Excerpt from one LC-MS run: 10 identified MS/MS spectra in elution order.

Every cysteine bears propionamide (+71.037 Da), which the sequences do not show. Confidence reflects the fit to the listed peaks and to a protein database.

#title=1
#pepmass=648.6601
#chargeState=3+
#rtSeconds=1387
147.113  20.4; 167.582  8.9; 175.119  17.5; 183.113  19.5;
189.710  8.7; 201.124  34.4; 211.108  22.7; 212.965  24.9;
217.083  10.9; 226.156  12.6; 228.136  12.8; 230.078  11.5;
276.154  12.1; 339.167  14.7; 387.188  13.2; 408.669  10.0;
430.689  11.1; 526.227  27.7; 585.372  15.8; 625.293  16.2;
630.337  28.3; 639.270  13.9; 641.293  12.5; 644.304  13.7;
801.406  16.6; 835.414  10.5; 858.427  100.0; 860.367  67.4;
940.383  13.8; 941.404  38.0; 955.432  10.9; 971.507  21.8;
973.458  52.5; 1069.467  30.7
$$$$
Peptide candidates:
1. KGASDANTDLIGGNPKEEK (prob. 90%)
Theoretical neutral mass: 1942.9596 Da
Cleavages seen: 8 of 18
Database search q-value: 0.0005
Protein's organism: Bos taurus
Neutral mass: 1942.958 Da
Residues whose order the peaks leave open: K1-N7, T8-D9, G13-N14, P15-E17
Explained peaks: 147.11 y1 | 276.15 y2 | 630.34 y5 | 801.41 y7 | 858.43 y8 | 971.51 y9 | 644.30 b7 | 860.37 b9 | 430.69 b9++ | 973.46 b10 | 387.19 y3-H2O | 835.41 y16-H2O++ | 955.43 b10-H2O | 226.16 internal PK

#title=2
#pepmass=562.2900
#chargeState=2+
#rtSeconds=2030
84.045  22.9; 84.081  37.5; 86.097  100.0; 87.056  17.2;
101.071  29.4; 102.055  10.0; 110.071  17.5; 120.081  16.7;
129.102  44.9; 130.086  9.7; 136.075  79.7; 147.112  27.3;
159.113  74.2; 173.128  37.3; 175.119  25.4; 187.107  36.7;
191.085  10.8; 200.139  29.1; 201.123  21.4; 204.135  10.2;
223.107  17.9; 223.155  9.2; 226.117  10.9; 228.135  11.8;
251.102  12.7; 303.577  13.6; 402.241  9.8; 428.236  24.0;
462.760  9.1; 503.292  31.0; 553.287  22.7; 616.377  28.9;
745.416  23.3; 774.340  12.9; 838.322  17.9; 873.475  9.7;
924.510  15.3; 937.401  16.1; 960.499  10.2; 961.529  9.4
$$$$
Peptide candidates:
1. YSQELTLNR (prob. 99%)
Theoretical neutral mass: 1122.5669 Da
Cleavages seen: 7 of 8
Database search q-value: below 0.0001
Protein's organism: Bos taurus
Neutral mass: 1122.565 Da
Residues whose order the peaks leave open: L7-N8
Explained peaks: 175.12 y1 | 402.24 y3 | 503.29 y4 | 616.38 y5 | 745.42 y6 | 873.48 y7 | 960.50 y8 | 251.10 b2 | 428.24 y7-H2O++ | 223.11 a2 | 553.29 precursor-H2O++ | 200.14 internal LN-CO | 228.14 internal LN | 84.05 E-H2O immonium | 86.10 L/I immonium | 87.06 N immonium | 101.07 Q immonium | 102.06 E immonium | 136.08 Y immonium

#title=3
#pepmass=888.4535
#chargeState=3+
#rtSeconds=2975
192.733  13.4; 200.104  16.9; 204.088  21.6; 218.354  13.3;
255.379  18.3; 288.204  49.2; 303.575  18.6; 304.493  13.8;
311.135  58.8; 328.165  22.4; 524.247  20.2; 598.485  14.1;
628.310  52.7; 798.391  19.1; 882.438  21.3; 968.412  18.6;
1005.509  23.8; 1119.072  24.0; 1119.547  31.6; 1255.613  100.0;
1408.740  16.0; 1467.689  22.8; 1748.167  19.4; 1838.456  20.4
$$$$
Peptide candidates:
1. QAQVNLTVVDKPDPPAGTPCASDIR (prob. 90%)
Theoretical neutral mass: 2662.3385 Da
Cleavages seen: 8 of 24
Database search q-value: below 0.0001
Protein's organism: Bos taurus
Neutral mass: 2662.339 Da
Residues whose order the peaks leave open: Q1-A2, N5-L6, T7-D10, P12-D13, P14-D23, I24-R25
Explained peaks: 288.20 y2 | 1255.61 y12 | 628.31 y12++ | 1467.69 y14 | 798.39 y15++ | 1005.51 y19++ | 1119.07 y21++ | 200.10 b2 | 328.17 b3 | 1408.74 b13 | 311.14 b3-NH3 | 524.25 b5-NH3 | 882.44 precursor-H2O+++

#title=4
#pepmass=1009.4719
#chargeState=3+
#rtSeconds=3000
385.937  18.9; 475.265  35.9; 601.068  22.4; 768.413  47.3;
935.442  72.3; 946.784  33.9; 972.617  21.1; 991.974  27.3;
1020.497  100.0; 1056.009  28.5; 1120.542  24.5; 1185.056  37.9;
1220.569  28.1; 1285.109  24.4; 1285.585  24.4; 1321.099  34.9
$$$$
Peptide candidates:
1. STPTAEAEEAGIGDTSNLEDQAAGHVTQAR (prob. 90%)
Theoretical neutral mass: 3025.3861 Da
Cleavages seen: 11 of 29
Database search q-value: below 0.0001
Protein's organism: Bos taurus
Neutral mass: 3025.394 Da
Residues whose order the peaks leave open: S1-T2, P3-A5, G13-A23, G24-V26, T27-R30
Explained peaks: 475.27 y4 | 768.41 y7 | 935.44 y18++ | 991.97 y19++ | 1020.50 y20++ | 1056.01 y21++ | 1120.54 y22++ | 1185.06 y23++ | 1220.57 y24++ | 1285.11 y25++ | 946.78 y28+++

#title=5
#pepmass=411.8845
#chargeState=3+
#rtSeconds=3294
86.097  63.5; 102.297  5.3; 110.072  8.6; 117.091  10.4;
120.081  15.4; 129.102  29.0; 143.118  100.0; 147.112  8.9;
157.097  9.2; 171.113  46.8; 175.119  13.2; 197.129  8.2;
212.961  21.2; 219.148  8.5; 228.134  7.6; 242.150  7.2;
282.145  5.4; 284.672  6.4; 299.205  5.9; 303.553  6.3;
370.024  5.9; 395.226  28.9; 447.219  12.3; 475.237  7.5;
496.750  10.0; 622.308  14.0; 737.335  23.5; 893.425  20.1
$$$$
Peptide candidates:
1. GLAVGVDFHYR (prob. 99%)
Theoretical neutral mass: 1232.6302 Da
Cleavages seen: 7 of 10
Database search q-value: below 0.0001
Protein's organism: Bos taurus
Neutral mass: 1232.632 Da
Residues whose order the peaks leave open: G1-L2, G5-V6, H9-Y10
Explained peaks: 175.12 y1 | 475.24 y3 | 622.31 y4 | 737.34 y5 | 893.43 y7 | 447.22 y7++ | 496.75 y8++ | 171.11 b2 | 242.15 b3 | 143.12 a2 | 129.10 internal VG-CO | 157.10 internal VG | 228.13 internal AVG | 86.10 L/I immonium | 110.07 H immonium | 120.08 F immonium

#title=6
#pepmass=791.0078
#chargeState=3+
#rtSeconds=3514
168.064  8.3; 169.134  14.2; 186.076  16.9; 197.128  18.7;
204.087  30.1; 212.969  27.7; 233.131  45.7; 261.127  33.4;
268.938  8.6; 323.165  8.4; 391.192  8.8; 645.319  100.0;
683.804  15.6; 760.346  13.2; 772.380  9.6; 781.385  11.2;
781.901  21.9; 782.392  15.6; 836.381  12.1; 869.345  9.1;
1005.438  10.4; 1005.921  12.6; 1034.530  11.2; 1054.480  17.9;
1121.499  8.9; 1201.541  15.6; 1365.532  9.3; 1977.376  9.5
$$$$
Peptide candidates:
1. M(+15.99)LTSM(+15.99)DEDSKFFFDPGTQDK (prob. 90%)
Theoretical neutral mass: 2370.0032 Da
Cleavages seen: 5 of 19
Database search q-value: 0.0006
Protein's organism: Bos taurus
Neutral mass: 2370.002 Da
Residues whose order the peaks leave open: M1-L2, T3-K10, P15-K20
Explained peaks: 645.32 y6 | 323.17 y6++ | 760.35 y7 | 1054.48 y9 | 1201.54 y10 | 261.13 b2 | 197.13 b2-CH4SO | 233.13 a2

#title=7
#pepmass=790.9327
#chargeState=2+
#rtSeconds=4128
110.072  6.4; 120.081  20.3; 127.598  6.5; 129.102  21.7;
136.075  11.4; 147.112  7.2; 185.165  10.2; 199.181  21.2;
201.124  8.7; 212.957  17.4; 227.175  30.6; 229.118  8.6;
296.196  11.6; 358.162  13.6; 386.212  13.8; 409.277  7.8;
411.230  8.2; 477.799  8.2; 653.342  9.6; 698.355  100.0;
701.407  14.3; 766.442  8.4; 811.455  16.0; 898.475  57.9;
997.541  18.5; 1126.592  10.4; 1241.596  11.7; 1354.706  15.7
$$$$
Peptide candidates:
1. LILDEVSLPGSAPGGR (prob. 99%)
Theoretical neutral mass: 1579.8570 Da
Cleavages seen: 8 of 15
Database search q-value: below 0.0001
Neutral mass: 1579.851 Da
Residues whose order the peaks leave open: P9-A12, P13-R16
Explained peaks: 386.21 y4 | 698.36 y8 | 811.46 y9 | 898.48 y10 | 997.54 y11 | 1126.59 y12 | 1241.60 y13 | 1354.71 y14 | 227.18 b2 | 199.18 a2 | 201.12 internal SL | 229.12 internal LD | 358.16 internal LDE

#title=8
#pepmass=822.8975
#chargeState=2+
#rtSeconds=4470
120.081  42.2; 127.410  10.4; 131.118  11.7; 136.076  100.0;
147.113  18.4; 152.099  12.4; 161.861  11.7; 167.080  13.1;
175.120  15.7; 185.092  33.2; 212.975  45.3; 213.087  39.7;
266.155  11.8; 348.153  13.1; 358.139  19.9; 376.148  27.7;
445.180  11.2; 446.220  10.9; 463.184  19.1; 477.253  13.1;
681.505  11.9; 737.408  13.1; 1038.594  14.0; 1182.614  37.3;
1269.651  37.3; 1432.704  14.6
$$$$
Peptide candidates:
1. DPYSGSTISLFQAMK (prob. 90%)
Theoretical neutral mass: 1643.7865 Da
Cleavages seen: 6 of 14
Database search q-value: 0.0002
Protein's organism: Bos taurus
Neutral mass: 1643.780 Da
Residues whose order the peaks leave open: D1-P2, G5-S9, L10-F11, Q12-M14
Explained peaks: 147.11 y1 | 477.25 y4 | 737.41 y6 | 1182.61 y11 | 1269.65 y12 | 1432.70 y13 | 213.09 b2 | 376.15 b3 | 463.18 b4 | 358.14 b3-H2O | 445.18 b4-H2O | 185.09 a2 | 348.15 a3 | 120.08 F immonium | 136.08 Y immonium

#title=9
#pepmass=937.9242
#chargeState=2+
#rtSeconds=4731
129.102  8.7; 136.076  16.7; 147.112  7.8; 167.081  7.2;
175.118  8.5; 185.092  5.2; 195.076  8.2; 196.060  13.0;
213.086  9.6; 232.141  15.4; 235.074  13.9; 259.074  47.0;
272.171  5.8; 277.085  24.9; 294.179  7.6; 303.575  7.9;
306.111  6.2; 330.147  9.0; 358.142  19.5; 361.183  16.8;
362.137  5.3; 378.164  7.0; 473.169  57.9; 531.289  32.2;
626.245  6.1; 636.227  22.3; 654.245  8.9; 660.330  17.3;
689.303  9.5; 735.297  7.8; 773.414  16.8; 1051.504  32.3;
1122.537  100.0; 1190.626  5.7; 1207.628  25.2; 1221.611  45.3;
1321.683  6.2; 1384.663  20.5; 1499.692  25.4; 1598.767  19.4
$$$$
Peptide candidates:
1. EM(+15.99)VDYVADYLEGIEGR (prob. 99%)
Theoretical neutral mass: 1873.8404 Da
Cleavages seen: 12 of 15
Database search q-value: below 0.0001
Protein's organism: Bos taurus
Neutral mass: 1873.834 Da
Residues whose order the peaks leave open: E1-M2, D8-Y9, G12-I13
Explained peaks: 175.12 y1 | 232.14 y2 | 361.18 y3 | 531.29 y5 | 660.33 y6 | 773.41 y7 | 1051.50 y9 | 1122.54 y10 | 1221.61 y11 | 1384.66 y12 | 1499.69 y13 | 1598.77 y14 | 277.09 b2 | 654.25 b5 | 213.09 b2-CH4SO | 259.07 b2-H2O | 358.14 b3-H2O | 473.17 b4-H2O | 636.23 b5-H2O | 735.30 b6-H2O | 626.25 a5 | 362.14 internal M(+15.99)VD | 378.16 internal VDY | 136.08 Y immonium

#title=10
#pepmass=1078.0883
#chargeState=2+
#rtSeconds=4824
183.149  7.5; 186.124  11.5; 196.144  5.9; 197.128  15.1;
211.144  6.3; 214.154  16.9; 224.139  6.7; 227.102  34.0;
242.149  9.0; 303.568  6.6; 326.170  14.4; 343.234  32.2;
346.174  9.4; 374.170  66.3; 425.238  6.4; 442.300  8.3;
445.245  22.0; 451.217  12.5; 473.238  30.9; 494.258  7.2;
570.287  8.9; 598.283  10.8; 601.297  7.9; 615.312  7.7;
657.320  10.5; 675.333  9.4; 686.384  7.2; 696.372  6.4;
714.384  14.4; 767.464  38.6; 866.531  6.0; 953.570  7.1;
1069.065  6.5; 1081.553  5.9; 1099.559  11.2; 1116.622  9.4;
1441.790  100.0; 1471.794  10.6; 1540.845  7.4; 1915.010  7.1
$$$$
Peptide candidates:
1. QLPEFVPLDYSVPVEVPVK (prob. 99%)
Theoretical neutral mass: 2154.1613 Da
Cleavages seen: 9 of 18
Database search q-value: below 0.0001
Protein's organism: Bos taurus
Neutral mass: 2154.162 Da
Residues whose order the peaks leave open: Q1-L2, P3-F5, P7-D9, P13-E15, P17-K19
Explained peaks: 343.23 y3 | 442.30 y4 | 767.46 y7 | 866.53 y8 | 953.57 y9 | 1116.62 y10 | 1441.79 y13 | 1540.85 y14 | 242.15 b2 | 615.31 b5 | 714.38 b6 | 224.14 b2-H2O | 451.22 b4-NH3 | 598.28 b5-NH3 | 696.37 b6-H2O | 214.15 a2 | 686.38 a6 | 1069.07 precursor-H2O++ | 183.15 internal LP-CO | 197.13 internal VP | 211.14 internal LP | 227.10 internal PE | 326.17 internal PLD | 374.17 internal PEF | 425.24 internal VPLD | 473.24 internal PEFV | 570.29 internal PEFVP | 675.33 internal PLDYSV

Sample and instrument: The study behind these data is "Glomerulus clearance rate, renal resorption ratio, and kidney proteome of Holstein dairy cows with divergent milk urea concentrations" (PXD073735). Organism: Bos taurus. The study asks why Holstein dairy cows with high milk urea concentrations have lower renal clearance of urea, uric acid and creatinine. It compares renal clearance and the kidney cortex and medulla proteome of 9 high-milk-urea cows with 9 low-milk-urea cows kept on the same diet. Sample conditions: strain: German Holstein; material: kidney cortex and medulla; medium: total mixed ration, 15% crude protein. Digestion: trypsin. MS/MS acquired on Q Exactive HF.